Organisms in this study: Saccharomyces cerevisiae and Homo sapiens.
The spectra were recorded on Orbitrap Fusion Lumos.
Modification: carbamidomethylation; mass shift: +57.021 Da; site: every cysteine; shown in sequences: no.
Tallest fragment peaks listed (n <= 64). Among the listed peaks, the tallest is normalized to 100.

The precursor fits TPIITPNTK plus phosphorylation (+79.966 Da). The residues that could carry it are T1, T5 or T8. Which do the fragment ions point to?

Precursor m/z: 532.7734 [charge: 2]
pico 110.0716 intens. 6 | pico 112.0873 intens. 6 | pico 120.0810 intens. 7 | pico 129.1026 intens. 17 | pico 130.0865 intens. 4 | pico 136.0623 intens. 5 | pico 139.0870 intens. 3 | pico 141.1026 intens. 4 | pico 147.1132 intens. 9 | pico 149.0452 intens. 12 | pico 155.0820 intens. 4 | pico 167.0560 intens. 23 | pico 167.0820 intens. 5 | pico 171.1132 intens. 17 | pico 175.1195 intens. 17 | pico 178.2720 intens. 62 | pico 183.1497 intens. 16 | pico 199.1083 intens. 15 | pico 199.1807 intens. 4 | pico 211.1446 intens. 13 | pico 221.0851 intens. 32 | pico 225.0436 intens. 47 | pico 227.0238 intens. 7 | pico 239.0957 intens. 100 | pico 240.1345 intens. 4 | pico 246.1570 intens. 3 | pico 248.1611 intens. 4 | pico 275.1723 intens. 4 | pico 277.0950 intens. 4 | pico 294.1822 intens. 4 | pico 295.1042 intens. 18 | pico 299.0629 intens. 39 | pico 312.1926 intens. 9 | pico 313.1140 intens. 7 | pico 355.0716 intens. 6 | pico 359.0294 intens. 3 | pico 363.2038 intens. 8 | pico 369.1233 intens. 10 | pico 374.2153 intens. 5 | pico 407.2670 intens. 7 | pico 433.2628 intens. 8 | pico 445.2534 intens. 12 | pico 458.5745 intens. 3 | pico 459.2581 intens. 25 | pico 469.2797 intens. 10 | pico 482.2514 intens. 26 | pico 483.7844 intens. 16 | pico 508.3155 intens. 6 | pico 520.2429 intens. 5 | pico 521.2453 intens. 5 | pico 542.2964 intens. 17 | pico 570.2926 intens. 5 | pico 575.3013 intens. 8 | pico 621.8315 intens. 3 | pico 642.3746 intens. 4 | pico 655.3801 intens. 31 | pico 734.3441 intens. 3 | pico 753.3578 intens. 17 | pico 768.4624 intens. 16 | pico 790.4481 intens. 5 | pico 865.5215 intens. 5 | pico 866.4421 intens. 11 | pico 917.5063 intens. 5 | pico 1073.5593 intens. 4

It is on T5, making the peptide TPIIT[+79.9663]PNTK. The ion evidence from y2 at 248.1611 and y4 at 459.2581 matches a modified T5 and not a modification on T8. The site that agrees with b2 at 199.1083, y8 2+ at 482.2514 and y6 at 753.3578 is T5 and not T1.

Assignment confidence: confident, 99%
Peak labels: 147.11 [y1], 248.16 [y2], 459.26 [y4], 753.36 [y6], 866.44 [y7], 482.25 [y8 2+], 199.11 [b2], 312.19 [b3], 129.10 [y1-H2O], 130.09 [y1-NH3], 542.30 [y5-H3PO4], 655.38 [y6-H3PO4], 768.46 [y7-H3PO4], 865.52 [y8-H3PO4], 433.26 [y8-H3PO4 2+], 294.18 [b3-H2O], 407.27 [b4-H2O], 508.32 [b5-H3PO4], 171.11 [a2], 483.78 [prec-H3PO4 2+]